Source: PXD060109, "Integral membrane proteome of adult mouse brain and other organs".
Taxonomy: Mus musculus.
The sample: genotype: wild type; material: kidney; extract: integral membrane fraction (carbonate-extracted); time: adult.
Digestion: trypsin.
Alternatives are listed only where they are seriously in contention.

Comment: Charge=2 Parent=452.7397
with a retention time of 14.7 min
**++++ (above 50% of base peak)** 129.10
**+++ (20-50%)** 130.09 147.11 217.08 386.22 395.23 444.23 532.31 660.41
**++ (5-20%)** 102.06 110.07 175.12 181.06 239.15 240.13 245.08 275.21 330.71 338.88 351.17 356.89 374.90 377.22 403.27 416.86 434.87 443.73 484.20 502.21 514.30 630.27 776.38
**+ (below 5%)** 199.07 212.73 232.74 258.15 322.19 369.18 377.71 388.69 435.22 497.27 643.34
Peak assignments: y1 (147.11) | y2 (275.21) | y3 (403.27) | y6 (776.38) | y6(2+) (388.69) | b2 (258.15) | b4 (502.21) | b5 (630.27) | y1-H2O (129.10) | y1-NH3 (130.09) | b2-H2O (240.13) | b3-H2O (369.18) | b4-H2O (484.20) | p-H2O(2+) (443.73) | p-NH3(2+) (444.23) | immonium E (102.06)
Best hit: KET[+27.9949]DQKK
Match probability: 85%
Formula: C37H65N11O15 | Precursor error: -1.5 ppm | Intensity explained: 49% | Bonds covered: 5 of 6 | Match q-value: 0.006 | Species: Mus musculus | Residues the ladder does not order: T3-D4